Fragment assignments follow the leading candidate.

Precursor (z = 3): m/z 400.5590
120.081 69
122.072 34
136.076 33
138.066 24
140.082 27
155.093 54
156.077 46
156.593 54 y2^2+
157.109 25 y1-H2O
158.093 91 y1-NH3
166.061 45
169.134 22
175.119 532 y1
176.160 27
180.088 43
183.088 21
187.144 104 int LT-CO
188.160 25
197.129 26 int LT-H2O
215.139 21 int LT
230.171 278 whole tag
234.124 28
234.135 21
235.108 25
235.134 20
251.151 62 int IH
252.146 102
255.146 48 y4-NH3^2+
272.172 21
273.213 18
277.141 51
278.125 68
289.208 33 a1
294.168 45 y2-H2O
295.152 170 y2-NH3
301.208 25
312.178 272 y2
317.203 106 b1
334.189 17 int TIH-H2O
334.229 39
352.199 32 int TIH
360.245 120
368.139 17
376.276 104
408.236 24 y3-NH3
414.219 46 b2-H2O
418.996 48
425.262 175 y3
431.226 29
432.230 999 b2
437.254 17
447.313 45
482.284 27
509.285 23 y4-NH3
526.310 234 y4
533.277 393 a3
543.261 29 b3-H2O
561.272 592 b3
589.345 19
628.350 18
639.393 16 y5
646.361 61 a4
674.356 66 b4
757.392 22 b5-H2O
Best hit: [+229.1629]-SDELTIHR
Est. probability: 0.99
Formula: C48[13C]4H87N14[15N]O17
Monoisotopic mass: 1198.6509 Da
Precursor mass error: +3.6 ppm
Bonds covered: 7 of 7
Source protein: Jouberin (Ahi1, Q8K3E5)
Organism: Mus musculus
Observed mass: 1198.655 Da
Order not fixed by the main ion series: none

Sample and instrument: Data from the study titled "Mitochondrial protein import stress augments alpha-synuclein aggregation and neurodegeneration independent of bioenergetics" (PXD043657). Sample from Mus musculus. Sample conditions: material: spinal cord, Triton X-100 insoluble fraction; extract: 0.5% Triton X-100 insoluble fraction. Cleaved with trypsin. What were the spectra measured on? Orbitrap Fusion Lumos.